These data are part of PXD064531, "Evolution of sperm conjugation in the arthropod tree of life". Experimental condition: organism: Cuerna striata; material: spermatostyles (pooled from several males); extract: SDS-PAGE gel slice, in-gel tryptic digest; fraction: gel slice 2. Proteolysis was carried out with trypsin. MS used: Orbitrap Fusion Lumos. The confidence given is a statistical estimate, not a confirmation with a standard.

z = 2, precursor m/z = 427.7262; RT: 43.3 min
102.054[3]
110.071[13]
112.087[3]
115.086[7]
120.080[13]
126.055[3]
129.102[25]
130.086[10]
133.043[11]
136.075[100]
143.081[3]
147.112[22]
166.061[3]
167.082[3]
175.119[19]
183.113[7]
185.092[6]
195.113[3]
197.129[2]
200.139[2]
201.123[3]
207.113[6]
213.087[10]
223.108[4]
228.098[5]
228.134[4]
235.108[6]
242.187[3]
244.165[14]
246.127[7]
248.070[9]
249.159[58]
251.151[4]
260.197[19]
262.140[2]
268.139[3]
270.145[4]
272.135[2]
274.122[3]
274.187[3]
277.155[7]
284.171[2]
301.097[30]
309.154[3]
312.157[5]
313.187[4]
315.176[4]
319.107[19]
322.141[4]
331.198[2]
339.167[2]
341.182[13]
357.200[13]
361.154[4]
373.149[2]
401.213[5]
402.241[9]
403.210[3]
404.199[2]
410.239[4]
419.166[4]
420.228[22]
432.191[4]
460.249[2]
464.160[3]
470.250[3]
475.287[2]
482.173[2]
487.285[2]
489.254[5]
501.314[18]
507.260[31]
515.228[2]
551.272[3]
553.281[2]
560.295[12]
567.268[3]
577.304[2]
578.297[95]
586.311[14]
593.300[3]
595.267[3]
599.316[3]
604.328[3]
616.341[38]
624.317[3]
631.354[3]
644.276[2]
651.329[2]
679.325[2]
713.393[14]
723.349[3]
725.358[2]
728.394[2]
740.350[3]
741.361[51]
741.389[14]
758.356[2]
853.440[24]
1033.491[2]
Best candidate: LYASC[+57.0215]LK [99%]
Share of listed intensity explained: 57% | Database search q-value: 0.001 | Source protein: Uncharacterized protein (g.22826, A0A1B6GFY3) | Position in protein: 257-263
Identified fragments:
- 129.102: y1-H2O
- 130.086: y1-NH3
- 133.043: imm. C(cam)
- 136.075: imm. Y
- 147.112: y1
- 207.113: YA-CO internal
- 235.108: YA internal
- 242.187: y2-H2O
- 246.127: C[+57.0215]L-CO internal
- 248.070: SC[+57.0215] internal
- 249.159: a2
- 260.197: y2
- 274.122: C[+57.0215]L internal
- 277.155: b2
- 301.097: ASC[+57.0215]-H2O internal
- 319.107: ASC[+57.0215] internal
- 322.141: YAS internal
- 361.154: SC[+57.0215]L internal
- 420.228: y3
- 432.191: ASC[+57.0215]L internal
- 482.173: YASC[+57.0215] internal
- 489.254: y4-H2O
- 507.260: y4
- 578.297: y5
- 723.349: y6-H2O
- 741.361: y6